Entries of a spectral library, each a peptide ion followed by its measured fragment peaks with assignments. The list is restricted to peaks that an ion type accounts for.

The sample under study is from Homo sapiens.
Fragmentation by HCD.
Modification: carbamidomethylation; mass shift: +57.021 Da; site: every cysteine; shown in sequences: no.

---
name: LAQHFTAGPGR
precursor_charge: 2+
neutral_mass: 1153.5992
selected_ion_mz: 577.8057
productMz: [110.071,155.081,157.133,175.119,185.128,200.102,257.138,266.124,285.134,312.165,313.186,329.191,337.159,386.214,412.709,413.194,421.716,450.245,457.252,476.740,477.236,485.745,521.264,540.290,558.298,568.800,597.314,687.357,698.363,705.366,751.389,769.393,824.418,825.404,826.419,842.424,953.453,970.482]
RelativeIntensity: [23,2,19,9,15,6,5,4,10,4,9,8,5,22,7,2,56,22,22,39,42,13,29,2,71,11,17,2,5,100,2,6,2,2,4,66,2,10]
label: ["imm. H","internal-GP","a2","y1","b2","internal-AQ","internal-HF-28","internal-QH","internal-HF","y3-17","b3","y3","internal-AQH","y4","y8-18(2+)","internal-QHF","y8(2+)","b4","y5","y9-18(2+)","y9-17(2+)","y9(2+)","y10(2+)","y6-18","y6","precursor-18(2+)","b5","y7-18","b6","y7","b7-18","b7","y8-18","y8-17","b8","y8","y9-17","y9"]
Probability correct: 0.99

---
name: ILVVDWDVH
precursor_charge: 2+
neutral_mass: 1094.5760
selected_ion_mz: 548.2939
productMz: [110.071,156.077,159.091,171.149,185.165,187.107,199.144,199.180,213.159,215.101,227.175,237.134,255.145,274.118,302.113,312.227,314.170,326.243,370.171,401.182,417.140,427.256,500.251,516.208,538.241,556.250,653.272,671.276,752.334,770.345,851.398,869.414,982.499]
RelativeIntensity: [15,61,8,16,11,2,8,100,7,4,90,4,37,3,15,2,10,14,13,5,25,2,3,24,2,23,2,31,3,35,3,41,7]
label: ["imm. H","y1","imm. W","internal-VV-28","internal-LV-28","internal-VD-28","internal-VV","a2","internal-LV","internal-VD","b2","y2-18","y2","internal-DW-28","internal-DW","internal-LVV","internal-VVD","b3","y3","internal-VDW","internal-DWD","internal-LVVD","internal-VVDW","internal-VDWD","y4-18","y4","y5-18","y5","y6-18","y6","y7-18","y7","y8"]
Probability correct: 0.99

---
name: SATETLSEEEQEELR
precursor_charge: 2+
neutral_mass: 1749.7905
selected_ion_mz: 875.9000
productMz: [131.082,159.077,175.119,203.102,213.087,231.098,242.114,260.125,288.203,314.135,332.143,371.156,387.154,417.245,472.204,490.214,546.291,585.283,674.344,803.391,932.434,1061.481,1130.511,1148.507,1261.594,1362.633]
RelativeIntensity: [4,11,24,3,14,13,17,5,19,13,5,13,3,6,12,3,4,7,12,17,27,23,7,100,27,37]
label: ["a2","b2","y1","internal-TE-28","internal-TE-18","internal-TE","b3-18","b3","y2","internal-TET-18","internal-TET","b4-18","internal-EEQ","y3","b5-18","b5","y4","b6-18","y5","y6","y7","y8","y9-18","y9","y10","y11"]
Probability correct: 0.99